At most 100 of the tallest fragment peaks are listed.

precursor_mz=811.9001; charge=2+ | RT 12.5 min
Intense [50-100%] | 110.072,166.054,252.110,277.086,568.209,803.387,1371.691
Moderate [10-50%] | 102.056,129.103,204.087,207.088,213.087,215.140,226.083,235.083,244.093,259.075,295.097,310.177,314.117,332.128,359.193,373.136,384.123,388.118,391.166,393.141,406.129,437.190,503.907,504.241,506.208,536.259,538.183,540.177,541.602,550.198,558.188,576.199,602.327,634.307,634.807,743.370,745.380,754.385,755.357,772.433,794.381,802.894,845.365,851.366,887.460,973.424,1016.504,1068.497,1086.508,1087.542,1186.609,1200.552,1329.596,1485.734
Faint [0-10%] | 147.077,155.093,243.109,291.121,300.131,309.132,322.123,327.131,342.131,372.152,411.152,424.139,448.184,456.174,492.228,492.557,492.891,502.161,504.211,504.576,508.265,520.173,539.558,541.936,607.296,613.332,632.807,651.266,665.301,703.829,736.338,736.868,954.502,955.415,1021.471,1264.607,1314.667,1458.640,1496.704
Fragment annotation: 359.193 y3+ +PKD; 602.327 y5+ +SR; 772.433 y7+ +AV; 887.460 y8+ +D; 1016.504 y9+ +E; 1087.542 y10+ +A; 1186.609 y11+ +V; 1314.667 y12+ +Q; 1371.691 y13+ +G; 1485.734 y14+ +N; 743.370 y14++; 252.110 b2+ +HN; 309.132 b3+ +G; 437.190 b4+ +Q; 536.259 b5+ +V; 607.296 b6+ +A; 736.338 b7+ +E; 851.366 b8+ +D; 1021.471 b10+ +AV; 1264.607 b12+ +SR; 632.807 b12++; 745.380 b14++ +PK; 235.083 b2-NH3+; 291.121 b3-H2O+; 736.868 b14-NH3++; 508.265 a5+; 802.894 prec-H2O++; 803.387 prec-NH3++; 300.131 int(NGQ); 102.056 imm(E); 110.072 imm(H)
Best hit: HNGQVAEDAVSRPKD
Assignment confidence: 99%
Modified residues: none | Theoretical neutral mass: 1621.7808 Da | Error: +3.0 ppm | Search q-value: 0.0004 | Protein: Neurosecretory protein VGF (Vgf, Q0VGU4) | Residues: 40-54 | Neutral mass: 1621.786 Da
Further peaks fit a co-eluting peptide: ENTEKNEQINEEM[Oxidation] [z=2] - 166.054 y1+; 244.093 b2+; 295.097 y2+; 424.139 y3+; 538.183 y4+; 651.266 y5+; 845.365 b7+; 973.424 b8+; 1086.508 b9+; 1200.552 b10+; 1329.596 b11+; 1458.640 b12+

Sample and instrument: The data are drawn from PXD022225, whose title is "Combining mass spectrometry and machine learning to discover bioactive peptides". Taxon: Mus musculus. Sample conditions: material: brain; strain: C57BL/KS; genotype: Lepr db/+; health: lean control; time: age 15 weeks. No protease was used to prepare these peptides. Note that fragmentation was by HCD.